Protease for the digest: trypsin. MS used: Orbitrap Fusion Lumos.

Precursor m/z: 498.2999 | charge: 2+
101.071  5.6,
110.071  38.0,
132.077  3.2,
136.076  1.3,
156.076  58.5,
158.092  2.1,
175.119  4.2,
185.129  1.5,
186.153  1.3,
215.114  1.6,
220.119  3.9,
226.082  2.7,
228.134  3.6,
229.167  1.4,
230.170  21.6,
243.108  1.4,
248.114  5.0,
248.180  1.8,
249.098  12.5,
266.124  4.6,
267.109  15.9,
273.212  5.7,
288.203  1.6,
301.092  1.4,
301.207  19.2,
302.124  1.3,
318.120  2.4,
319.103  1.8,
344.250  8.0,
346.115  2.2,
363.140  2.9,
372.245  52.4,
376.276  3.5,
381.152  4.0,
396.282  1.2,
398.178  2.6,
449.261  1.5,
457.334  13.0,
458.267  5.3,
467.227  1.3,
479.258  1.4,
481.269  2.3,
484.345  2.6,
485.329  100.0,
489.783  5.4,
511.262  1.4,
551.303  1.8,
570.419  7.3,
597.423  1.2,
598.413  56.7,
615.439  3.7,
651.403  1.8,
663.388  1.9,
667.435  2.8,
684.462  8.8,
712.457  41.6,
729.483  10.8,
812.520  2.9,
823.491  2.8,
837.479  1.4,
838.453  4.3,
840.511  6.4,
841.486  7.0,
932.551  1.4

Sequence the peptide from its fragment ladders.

The 2+ precursor ion, m/z 498.2999, has neutral mass 994.585 Da.

Beginning at water plus a proton (19.018), read the y ions from the C-terminus:
y1 156.076: +137.058 = H
y3 398.178: +242.102 = a mass that would fit N + Q
y4 511.262: +113.084 = L/I
Taking the last y ion from MH+ leaves 484.33 = a mass that would fit R + V, after taking off the terminal +229.16

For the b series, read from the N-terminus and start from a proton (1.007):
b1 301.207: +300.200 = A with the terminal +229.16
b2 372.245: +71.038 = A
b3 485.329: +113.084 = L/I
b4 598.413: +113.084 = L/I
b5 712.457: +114.044 = N
b6 840.511: +128.054 = Q
Subtracting water and the last b ion from MH+: 137.07 = H

So the match is [+229.1629]-AALLNQH, and its mass works out to 994.576 Da. The masses do not tell L from I, so that choice is not read from the ladders.

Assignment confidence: fairly high
Peaks accounted for:
ion	m/z
b3	485.329
y1	156.076
b4	598.413
b2	372.245
b5	712.457
imm. H	110.071
intact tag	230.170
b1	301.207
y2-NH3	267.109
a3	457.334
a5	684.462
a2	344.250
a4	570.419
b6	840.511
a1	273.212
imm. Q	101.071
prec-NH3++	489.783
y2-H2O	266.124
y3-NH3	381.152
int. LN	228.134
a6	812.520
b6-NH3	823.491
y3	398.178
int. NQ-CO	215.114
int. AL	185.129
int. NQ	243.108
y4	511.262